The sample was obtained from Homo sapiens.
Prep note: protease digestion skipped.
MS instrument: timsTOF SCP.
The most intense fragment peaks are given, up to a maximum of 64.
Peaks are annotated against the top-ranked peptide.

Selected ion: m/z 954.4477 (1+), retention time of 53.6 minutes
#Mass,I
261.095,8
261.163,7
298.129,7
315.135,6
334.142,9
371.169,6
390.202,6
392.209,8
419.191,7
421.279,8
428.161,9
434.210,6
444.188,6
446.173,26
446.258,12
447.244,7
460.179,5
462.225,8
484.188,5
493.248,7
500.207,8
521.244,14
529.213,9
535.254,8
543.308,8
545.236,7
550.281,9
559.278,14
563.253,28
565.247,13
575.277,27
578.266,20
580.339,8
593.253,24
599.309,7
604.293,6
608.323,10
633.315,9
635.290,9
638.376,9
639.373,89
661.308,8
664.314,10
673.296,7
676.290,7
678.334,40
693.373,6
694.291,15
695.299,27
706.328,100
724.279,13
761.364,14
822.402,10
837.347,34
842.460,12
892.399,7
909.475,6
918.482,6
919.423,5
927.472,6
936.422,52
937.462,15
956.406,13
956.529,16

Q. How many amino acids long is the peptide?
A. Length: 9 residues.

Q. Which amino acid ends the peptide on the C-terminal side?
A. V = valine.

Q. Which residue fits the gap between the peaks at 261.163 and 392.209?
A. For a gap of 131.046, the match is methionine (M), with residue mass 131.040.

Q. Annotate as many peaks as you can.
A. 261.163 b2; 315.135 EGGA internal; 392.209 b3; 434.210 y5; 493.248 a4; 521.244 b4; 545.236 y6-H2O; 550.281 a5; 563.253 y6; 578.266 b5; 635.290 b6; 676.290 y7-H2O; 678.334 a7; 694.291 y7; 706.328 b7; 936.422 prec-H2O

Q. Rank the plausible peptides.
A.
#1 FIMEGGAMV | 99%

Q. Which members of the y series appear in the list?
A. y5, y6 and y7.

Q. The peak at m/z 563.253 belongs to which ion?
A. m/z 563.253 is identified as y6, representing the last 6 residues (EGGAMV), charge 1+.

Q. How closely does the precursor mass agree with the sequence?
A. Error +5.6 ppm vs. calculated m/z 954.4423.